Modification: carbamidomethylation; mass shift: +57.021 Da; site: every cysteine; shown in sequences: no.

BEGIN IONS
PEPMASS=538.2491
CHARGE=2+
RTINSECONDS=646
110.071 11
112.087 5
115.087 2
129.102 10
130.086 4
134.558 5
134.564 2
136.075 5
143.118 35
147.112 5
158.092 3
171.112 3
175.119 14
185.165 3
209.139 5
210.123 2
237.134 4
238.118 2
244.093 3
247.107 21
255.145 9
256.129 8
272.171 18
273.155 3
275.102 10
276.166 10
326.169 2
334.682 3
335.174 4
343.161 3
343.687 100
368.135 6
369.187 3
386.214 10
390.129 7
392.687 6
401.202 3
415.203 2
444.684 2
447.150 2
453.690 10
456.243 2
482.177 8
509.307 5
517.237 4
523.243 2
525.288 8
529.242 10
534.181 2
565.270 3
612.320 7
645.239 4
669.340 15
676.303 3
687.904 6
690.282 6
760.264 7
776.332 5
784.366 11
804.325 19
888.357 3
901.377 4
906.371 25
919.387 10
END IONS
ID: (-17.03)-QYDGSRNPR
Confidence in the match: almost certain, 99%
Also possible: none in contention
Formula: C44H66N16O16; Precursor mass error: -0.6 ppm; Intensity explained: 59%; Backbone bonds with an ion: 7 of 8; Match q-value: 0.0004; Protein's organism: Homo sapiens; Observed mass: 1074.484 Da
Ions assigned: Imm-R-NH3 (112.087), Imm-Y (136.075), y(1)-NH3 (158.092), y(1) (175.119), a(2) (247.107), y(2)-NH3 (255.145), y(2) (272.171), b(2) (275.102), y(6)-H2O^2 (334.682), y(6)-NH3^2 (335.174), y(6)^2 (343.687), y(3)-NH3 (369.187), y(3) (386.214), b(3) (390.129), y(7)-NH3^2 (392.687), y(7)^2 (401.202), int GSRN (415.203), b(4) (447.150), y(4)-NH3 (525.288), p-H2O^2 (529.242), b(5) (534.181), y(5)-NH3 (612.320), y(6)-NH3 (669.340), b(6) (690.282), a(7) (776.332), y(7)-NH3 (784.366), b(7) (804.325), b(8) (901.377)

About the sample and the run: Sample source (organism): Homo sapiens. Digest: trypsin. Recorded with HCD fragmentation (instrument: Q Exactive).